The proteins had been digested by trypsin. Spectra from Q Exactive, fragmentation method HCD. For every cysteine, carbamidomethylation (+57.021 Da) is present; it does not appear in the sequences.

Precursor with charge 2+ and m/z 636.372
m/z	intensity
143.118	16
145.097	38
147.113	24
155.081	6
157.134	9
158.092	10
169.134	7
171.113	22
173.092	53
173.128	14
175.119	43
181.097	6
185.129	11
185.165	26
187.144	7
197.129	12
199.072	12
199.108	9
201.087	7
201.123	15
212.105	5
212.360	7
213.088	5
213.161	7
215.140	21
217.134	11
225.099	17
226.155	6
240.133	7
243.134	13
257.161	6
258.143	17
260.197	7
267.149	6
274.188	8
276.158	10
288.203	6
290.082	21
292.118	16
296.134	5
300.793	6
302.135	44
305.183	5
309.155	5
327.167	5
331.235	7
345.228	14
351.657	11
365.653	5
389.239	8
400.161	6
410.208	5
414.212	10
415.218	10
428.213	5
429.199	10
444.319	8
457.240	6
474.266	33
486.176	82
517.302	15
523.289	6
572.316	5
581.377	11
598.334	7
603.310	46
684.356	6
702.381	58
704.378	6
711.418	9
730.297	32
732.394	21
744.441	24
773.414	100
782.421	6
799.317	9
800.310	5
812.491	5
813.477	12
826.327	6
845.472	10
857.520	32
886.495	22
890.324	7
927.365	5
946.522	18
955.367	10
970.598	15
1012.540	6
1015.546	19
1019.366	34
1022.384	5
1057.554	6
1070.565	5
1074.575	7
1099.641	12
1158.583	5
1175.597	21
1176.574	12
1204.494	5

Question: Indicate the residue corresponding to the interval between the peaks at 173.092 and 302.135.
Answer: With a residue mass of 129.043, glutamate (E) matches the gap of 129.043.

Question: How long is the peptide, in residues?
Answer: 11 residues.

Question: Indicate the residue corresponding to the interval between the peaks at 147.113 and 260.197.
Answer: Here the gap is 113.084, a match for leucine or isoleucine (L/I) with its residue mass of 113.084.

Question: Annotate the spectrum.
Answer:
- 147.113: y1+
- 260.197: y2+
- 331.235: y3+
- 444.319: y4+
- 581.377: y5+
- 744.441: y6+
- 857.520: y7+
- 970.598: y8+
- 1099.641: y9+
- 173.092: b2+
- 302.135: b3+
- 415.218: b4+
- 1012.540: b9+
- 155.081: b2-H2O+
- 145.097: a2+
- 414.212: internal LYH

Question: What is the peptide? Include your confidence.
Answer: TAEILYHLALK
Estimated probability: 0.99
Alternative assignments: none in contention

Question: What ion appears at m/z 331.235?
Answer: m/z 331.235 is labelled y3+, which refers to the last 3 residues (ALK), charge 1+.

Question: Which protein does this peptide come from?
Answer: Alpha-mannosidase 2 (Man2a1, P28494), residues 526 to 536.

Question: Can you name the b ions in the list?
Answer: b2, b3, b4 and b9.

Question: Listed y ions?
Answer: y1, y2, y3, y4, y5, y6, y7, y8 and y9.